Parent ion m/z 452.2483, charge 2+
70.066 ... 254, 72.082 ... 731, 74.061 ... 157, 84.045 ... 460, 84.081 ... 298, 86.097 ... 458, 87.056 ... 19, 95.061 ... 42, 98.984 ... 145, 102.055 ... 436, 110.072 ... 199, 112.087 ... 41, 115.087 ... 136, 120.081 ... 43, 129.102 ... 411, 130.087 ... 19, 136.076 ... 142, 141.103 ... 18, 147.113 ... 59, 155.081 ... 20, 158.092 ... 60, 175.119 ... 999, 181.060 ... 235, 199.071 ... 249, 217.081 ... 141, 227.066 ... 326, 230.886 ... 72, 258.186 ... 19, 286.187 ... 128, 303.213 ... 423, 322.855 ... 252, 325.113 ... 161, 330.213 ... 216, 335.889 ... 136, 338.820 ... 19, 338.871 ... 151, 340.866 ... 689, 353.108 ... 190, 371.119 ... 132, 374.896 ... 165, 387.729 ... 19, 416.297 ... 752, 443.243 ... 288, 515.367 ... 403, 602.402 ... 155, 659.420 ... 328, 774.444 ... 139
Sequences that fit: {"EDGSVLKR": "very high"}
Modifications: none
Formula: C37H66N12O14
Calculated monoisotopic mass: 902.4821 Da
Error: -0.1 ppm
Explained intensity: 64%
Backbone bonds with an ion: 7 of 7
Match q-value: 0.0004
Protein match: Ras-related protein RABA1a (RABA1A, P28185)
Order not shown by the fragments: none
Ions assigned:
70.066 ... 254 ?, 72.082 ... 731 V immonium, 74.061 ... 157 ?, 84.045 ... 460 E-H2O immonium, 84.081 ... 298 K-NH3 immonium, 86.097 ... 458 L/I immonium, 87.056 ... 19 ?, 95.061 ... 42 ?, 98.984 ... 145 ?, 102.055 ... 436 a1, 110.072 ... 199 ?, 112.087 ... 41 R-NH3 immonium, 115.087 ... 136 ?, 120.081 ... 43 ?, 129.102 ... 411 ?, 130.087 ... 19 ?, 136.076 ... 142 ?, 141.103 ... 18 ?, 147.113 ... 59 ?, 155.081 ... 20 ?, 158.092 ... 60 y1-NH3, 175.119 ... 999 y1, 181.060 ... 235 ?, 199.071 ... 249 ?, 217.081 ... 141 a2, 227.066 ... 326 b2-H2O, 230.886 ... 72 ?, 258.186 ... 19 y4^2, 286.187 ... 128 y2-NH3, 303.213 ... 423 y2, 322.855 ... 252 ?, 325.113 ... 161 ?, 330.213 ... 216 y6^2, 335.889 ... 136 ?, 338.820 ... 19 ?, 338.871 ... 151 ?, 340.866 ... 689 ?, 353.108 ... 190 ?, 371.119 ... 132 b4-H2O, 374.896 ... 165 ?, 387.729 ... 19 y7^2, 416.297 ... 752 y3, 443.243 ... 288 precursor-H2O^2, 515.367 ... 403 y4, 602.402 ... 155 y5, 659.420 ... 328 y6, 774.444 ... 139 y7

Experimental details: The sample material stems from Arabidopsis thaliana. Recorded for this sample: strain: Col-0; material: roots; treatment: naphthyl acetic acid; dose: 5 µM; time: 3 days after treatment (17 days growth); medium: 0.3x Murashige and Skoog, 1% sucrose, liquid; extract: anti-GFP co-immunoprecipitation of crosslinked microsomes. The protease here was trypsin. Acquisition was done on Q Exactive.